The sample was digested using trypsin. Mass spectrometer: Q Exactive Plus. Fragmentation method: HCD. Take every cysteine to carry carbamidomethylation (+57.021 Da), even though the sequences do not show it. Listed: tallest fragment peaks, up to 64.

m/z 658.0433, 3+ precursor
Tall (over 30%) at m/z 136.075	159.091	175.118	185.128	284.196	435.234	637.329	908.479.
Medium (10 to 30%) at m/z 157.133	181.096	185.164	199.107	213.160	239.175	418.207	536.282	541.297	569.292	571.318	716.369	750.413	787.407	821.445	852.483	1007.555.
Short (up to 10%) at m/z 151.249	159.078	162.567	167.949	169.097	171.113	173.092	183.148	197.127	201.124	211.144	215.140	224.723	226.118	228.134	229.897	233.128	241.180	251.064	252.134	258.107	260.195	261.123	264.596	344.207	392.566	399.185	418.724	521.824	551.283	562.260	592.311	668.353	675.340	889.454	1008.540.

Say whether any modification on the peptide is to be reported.
None.

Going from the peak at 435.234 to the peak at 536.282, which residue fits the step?
The two peaks differ by 101.048; this matches threonine (T), residue mass 101.048.

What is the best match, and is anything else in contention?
{"IAVIPTAEGIVSALTTPYR": 0.99}

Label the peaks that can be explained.
284.196 (b3+) | 185.128 (b2+) | 637.329 (y5+) | 908.479 (y8+) | 136.075 (imm. Y) | 435.234 (y3+) | 175.118 (y1+) | 157.133 (a2+) | 536.282 (y4+) | 418.207 (y3-NH3+) | 1007.555 (y9+) | 569.292 (int(PTAEGI)) | 821.445 (y7+) | 750.413 (y6+) | 213.160 (int(VI)) | 852.483 (b9+) | 181.096 (int(PT-H2O)) | 185.164 (int(VI-CO)) | 199.107 (int(PT)) | 171.113 (int(AV)) | 399.185 (int(PTAE)) | 211.144 (int(IP)) | 258.107 (int(AEG)) | 233.128 (int(PY-CO)) | 183.148 (int(IP-CO)) | 261.123 (int(PY)) | 197.127 (int(LT-H2O)) | 215.140 (int(LT)) | 173.092 (int(TA))

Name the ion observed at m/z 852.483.
The m/z 852.483 peak is b9+, meaning the first 9 residues (IAVIPTAEG), charge 1+.

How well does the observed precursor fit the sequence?
Error +2.0 ppm vs. calculated m/z 658.0420.

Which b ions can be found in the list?
b2, b3 and b9.